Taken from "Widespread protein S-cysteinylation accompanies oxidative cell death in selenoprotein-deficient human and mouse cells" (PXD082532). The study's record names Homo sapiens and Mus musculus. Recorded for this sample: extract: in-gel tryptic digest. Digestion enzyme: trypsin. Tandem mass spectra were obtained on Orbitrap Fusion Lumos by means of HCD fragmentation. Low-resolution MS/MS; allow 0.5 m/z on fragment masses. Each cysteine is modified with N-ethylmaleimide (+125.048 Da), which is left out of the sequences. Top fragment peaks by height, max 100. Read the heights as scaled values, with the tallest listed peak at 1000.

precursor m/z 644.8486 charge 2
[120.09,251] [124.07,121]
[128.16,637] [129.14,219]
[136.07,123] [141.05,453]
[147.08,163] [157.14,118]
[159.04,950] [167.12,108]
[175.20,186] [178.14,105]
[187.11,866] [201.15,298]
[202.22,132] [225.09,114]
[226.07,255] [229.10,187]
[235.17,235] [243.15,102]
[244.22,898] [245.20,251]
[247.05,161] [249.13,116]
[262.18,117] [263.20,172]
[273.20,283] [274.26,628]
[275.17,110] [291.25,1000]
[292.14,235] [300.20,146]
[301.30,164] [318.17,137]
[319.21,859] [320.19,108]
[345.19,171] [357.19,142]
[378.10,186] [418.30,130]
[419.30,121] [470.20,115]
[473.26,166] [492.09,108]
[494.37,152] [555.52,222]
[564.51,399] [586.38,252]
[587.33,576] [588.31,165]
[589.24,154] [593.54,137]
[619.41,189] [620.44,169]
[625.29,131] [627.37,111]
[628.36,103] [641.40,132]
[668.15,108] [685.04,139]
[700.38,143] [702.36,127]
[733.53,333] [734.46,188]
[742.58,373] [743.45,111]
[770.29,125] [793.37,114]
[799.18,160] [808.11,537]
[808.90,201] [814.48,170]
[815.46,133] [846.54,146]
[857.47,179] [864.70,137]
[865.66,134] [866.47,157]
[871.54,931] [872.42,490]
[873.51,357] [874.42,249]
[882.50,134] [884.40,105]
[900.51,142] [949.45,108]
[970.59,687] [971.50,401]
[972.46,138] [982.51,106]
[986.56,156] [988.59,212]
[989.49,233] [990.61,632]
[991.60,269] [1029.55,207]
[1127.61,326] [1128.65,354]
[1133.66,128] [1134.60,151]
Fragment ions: 175.20 [y1], 274.26 [y2], 587.33 [y5], 700.38 [y6], 814.48 [y7], 871.54 [y8], 970.59 [y9], 1133.66 [y10], 319.21 [b2], 418.30 [b3], 702.36 [b6], 900.51 [b8], 157.14 [y1-H2O], 473.26 [y4-NH3], 301.30 [b2-H2O], 882.50 [b8-H2O], 128.16 [a1], 291.25 [a2], 136.07 [Y immonium], 588.31 [y5 13C], 872.42 [y8 13C], 971.50 [y9 13C]
Call: [Acetyl]-IYVGNLPTDVR
Conf.: 75%
Other candidates: n/a